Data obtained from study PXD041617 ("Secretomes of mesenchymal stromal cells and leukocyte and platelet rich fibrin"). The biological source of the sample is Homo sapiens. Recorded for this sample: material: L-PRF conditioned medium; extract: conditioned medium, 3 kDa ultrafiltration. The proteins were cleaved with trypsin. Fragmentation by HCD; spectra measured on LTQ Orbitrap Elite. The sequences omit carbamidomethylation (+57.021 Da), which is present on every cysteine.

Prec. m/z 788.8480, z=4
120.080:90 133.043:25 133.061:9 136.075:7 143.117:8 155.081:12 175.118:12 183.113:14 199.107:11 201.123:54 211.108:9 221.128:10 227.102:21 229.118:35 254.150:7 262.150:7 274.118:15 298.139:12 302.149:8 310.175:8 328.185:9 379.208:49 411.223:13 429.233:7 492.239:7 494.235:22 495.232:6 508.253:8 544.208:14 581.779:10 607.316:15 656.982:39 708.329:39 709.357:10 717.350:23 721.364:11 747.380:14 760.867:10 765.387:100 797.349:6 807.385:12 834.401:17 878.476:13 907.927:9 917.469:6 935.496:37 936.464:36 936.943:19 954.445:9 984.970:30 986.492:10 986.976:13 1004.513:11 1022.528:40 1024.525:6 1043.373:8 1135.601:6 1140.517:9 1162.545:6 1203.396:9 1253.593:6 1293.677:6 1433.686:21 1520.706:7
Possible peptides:
  EVVTSEDGSDCPEAMDLGTLSGIGTLDGFR with an aluminium ion in place of three protons (+23.958 Da) (unlocalised) (prob. 90%)
Protein match: Fibrinogen alpha chain (FGA, P02671) | Location: 481-510 | Taxon: Homo sapiens
Assigned peaks:
- 175.118: y1
- 379.208: y3
- 494.235: y4
- 607.316: y5
- 765.387: y7
- 878.476: y8
- 935.496: y9
- 1022.528: y10
- 1135.601: y11
- 1293.677: y13
- 229.118: b2
- 328.185: b3
- 429.233: b4
- 1043.373: b10
- 1203.396: b11
- 747.380: y7-H2O
- 1004.513: y10-H2O
- 211.108: b2-H2O
- 310.175: b3-H2O
- 411.223: b4-H2O
- 201.123: a2
- 199.107: int PE-CO
- 227.102: int PE
- 298.139: int PEA
- 544.208: int PEAMD
- 120.080: imm. F
- 133.043: imm. C(cam)